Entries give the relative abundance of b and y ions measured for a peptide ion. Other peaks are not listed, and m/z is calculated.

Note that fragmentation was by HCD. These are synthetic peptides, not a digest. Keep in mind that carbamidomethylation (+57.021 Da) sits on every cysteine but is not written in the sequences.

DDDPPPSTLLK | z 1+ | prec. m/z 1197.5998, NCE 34
	147.1128 1 <y(1)>
	231.0612 1 <b(2)>
	260.1969 1 <y(2)>
	346.0881 5 <b(3)>
	373.2809 1 <y(3)>
	443.1409 9 <b(4)>
	474.3286 3 <y(4)>
	540.1936 5 <b(5)>
	561.3607 1 <y(5)>
	637.2464 1 <b(6)>
	658.4134 10 <y(6)>
	724.2784 1 <b(7)>
	755.4662 33 <y(7)>
	825.3261 3 <b(8)>
	852.5189 100 <y(8)>
	938.4102 2 <b(9)>
	967.5459 1 <y(9)>
	1051.4943 1 <b(10)>
	1082.5729 1 <y(10)>

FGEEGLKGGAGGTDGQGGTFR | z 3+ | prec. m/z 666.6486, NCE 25
	175.1190 7 <y(1)>
	205.0972 32 <b(2)>
	322.1874 5 <y(2)>
	333.1719 3 <y(6)^2>
	334.1397 31 <b(3)>
	361.6826 5 <y(7)^2>
	419.1961 16 <y(8)^2>
	423.2350 6 <y(3)>
	463.1823 16 <b(4)>
	469.7200 7 <y(9)^2>
	480.2565 17 <y(4)>
	498.2307 4 <y(10)^2>
	526.7414 8 <y(11)^2>
	530.7565 4 <b(12)^2>
	537.2780 100 <y(5)>
	581.2804 8 <b(13)^2>
	633.2878 15 <b(6)>
	638.7938 33 <b(14)^2>
	665.3365 20 <y(6)>
	683.3289 20 <y(15)^2>
	722.3580 54 <y(7)>
	731.3339 19 <b(16)^2>
	739.8710 9 <y(16)^2>
	761.3828 7 <b(7)>
	768.3817 60 <y(17)^2>
	832.9030 39 <y(18)^2>
	837.3849 39 <y(8)>
	897.4243 26 <y(19)^2>
	925.9350 40 <y(20)^2>
	938.4326 7 <y(9)>
	946.4629 13 <b(10)>
	1003.4843 8 <b(11)>
	1060.5059 9 <b(12)>
	1161.5535 8 <b(13)>
	1237.5557 4 <y(14)>
	1276.5804 6 <b(14)>
	1333.6019 5 <b(15)>

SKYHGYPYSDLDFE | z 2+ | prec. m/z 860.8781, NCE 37
	148.0604 36 <y(1)>
	216.1343 15 <b(2)>
	295.1288 66 <y(2)>
	379.1976 6 <b(3)>
	417.2007 12 <b(7)^2>
	498.7323 6 <b(8)^2>
	516.2565 31 <b(4)>
	573.2780 19 <b(5)>
	599.7618 25 <b(10)^2>
	656.3038 5 <b(11)^2>
	713.8173 4 <b(12)^2>
	736.3413 100 <b(6)>
	833.3940 6 <b(7)>
	996.4574 20 <b(8)>
	1083.4894 5 <b(9)>
	1198.5164 30 <b(10)>
	1311.6005 3 <b(11)>
	1426.6273 17 <b(12)>

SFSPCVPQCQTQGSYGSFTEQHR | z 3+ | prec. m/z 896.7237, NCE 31
	175.1190 53 <y(1)>
	235.1077 51 <b(2)>
	312.1779 31 <y(2)>
	322.1397 16 <b(3)>
	335.6670 5 <y(5)^2>
	409.2012 4 <y(6)^2>
	440.2365 39 <y(3)>
	452.7172 5 <y(7)^2>
	481.2279 15 <y(8)^2>
	562.7596 14 <y(9)^2>
	569.2791 27 <y(4)>
	606.2756 5 <y(10)^2>
	634.7864 11 <y(11)^2>
	670.3267 51 <y(5)>
	678.2916 3 <b(6)>
	698.8157 5 <y(12)^2>
	817.3951 36 <y(6)>
	904.4272 34 <y(7)>
	957.4134 4 <y(16)^2>
	961.4486 100 <y(8)>
	1005.9398 18 <y(17)^2>
	1124.5120 60 <y(9)>
	1211.5439 27 <y(10)>
	1268.5654 83 <y(11)>
	1396.6240 31 <y(12)>

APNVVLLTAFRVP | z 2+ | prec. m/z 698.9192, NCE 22
	116.0706 15 <y(1)>
	169.0972 2 <b(2)>
	215.1390 11 <y(2)>
	283.1401 3 <b(3)>
	371.2401 7 <y(3)>
	382.2085 18 <b(4)>
	481.2769 19 <b(5)>
	508.3186 1 <y(9)^2>
	518.3085 13 <y(4)>
	557.8528 1 <y(10)^2>
	589.3456 13 <y(5)>
	591.8533 28 <b(11)^2>
	594.3610 14 <b(6)>
	614.8743 1 <y(11)^2>
	641.3875 100 <b(12)^2>
	663.4006 4 <y(12)^2>
	690.3933 29 <y(6)>
	707.4450 14 <b(7)>
	803.4774 15 <y(7)>
	808.4927 5 <b(8)>
	879.5298 4 <b(9)>
	916.5615 17 <y(8)>
	1015.6299 12 <y(9)>
	1026.5983 2 <b(10)>
	1114.6982 2 <y(10)>
	1182.6993 6 <b(11)>
	1228.7412 2 <y(11)>
	1281.7678 11 <b(12)>